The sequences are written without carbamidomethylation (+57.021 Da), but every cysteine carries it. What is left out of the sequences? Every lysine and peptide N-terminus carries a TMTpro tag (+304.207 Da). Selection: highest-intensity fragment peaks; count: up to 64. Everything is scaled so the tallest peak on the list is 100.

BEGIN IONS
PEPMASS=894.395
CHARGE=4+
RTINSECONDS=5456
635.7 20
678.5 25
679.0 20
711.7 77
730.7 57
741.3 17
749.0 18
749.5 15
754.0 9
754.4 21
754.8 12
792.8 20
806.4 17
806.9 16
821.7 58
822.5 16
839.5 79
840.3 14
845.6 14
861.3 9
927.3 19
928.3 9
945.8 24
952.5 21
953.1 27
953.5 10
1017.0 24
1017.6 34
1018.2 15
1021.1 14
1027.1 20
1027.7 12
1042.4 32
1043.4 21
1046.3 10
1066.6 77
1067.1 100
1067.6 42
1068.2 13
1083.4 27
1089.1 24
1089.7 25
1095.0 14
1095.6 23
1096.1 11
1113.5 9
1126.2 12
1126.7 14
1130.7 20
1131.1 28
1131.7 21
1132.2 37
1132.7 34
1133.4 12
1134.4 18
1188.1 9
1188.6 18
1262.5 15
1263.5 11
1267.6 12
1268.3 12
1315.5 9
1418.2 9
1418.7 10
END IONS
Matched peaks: y(6) = 741.3 | y(8) +GE = 927.3 | y(9) +D = 1042.4 | y(10) +A = 1113.5 | y(12) +DS = 1315.5 | b(5) = 822.5 | b(8)++ +LEK = 749.0 | b(9)++ +D = 806.4 | b(11)++ +YE = 952.5 | b(12)++ +E = 1017.0 | b(13)++ +V = 1066.6 | b(14)++ +G = 1095.0 | b(15)++ +A = 1130.7 | b(16)++ +D = 1188.1 | y(8) isotope = 928.3 | y(9) isotope = 1043.4
Proposed peptide: EDMAALEKDYEEVGADSADGEDEGEEY
Assignment confidence: very high, 99%
Mods: only the fixed ones
Elemental formula: C137[13C]14H226N30[15N]4O63S
Calculated mass: 3573.5598 Da
Explained intensity: 22%
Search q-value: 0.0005
From protein: Tubulin alpha-1C chain (TUBA1C, Q9BQE3)
Protein's organism: Homo sapiens

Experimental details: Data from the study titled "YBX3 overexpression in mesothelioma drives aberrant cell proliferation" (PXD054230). The analysed material came from Homo sapiens. The sample: material: cultured cells; mixed conditions: mesothelioma patient-derived cell lines 7T, 8T, 13T and healthy primary control cells. Proteins were cut into peptides with trypsin. Acquisition details: instrument Orbitrap Fusion Lumos, fragmentation CID. Low-resolution MS/MS; allow 0.5 m/z on fragment masses.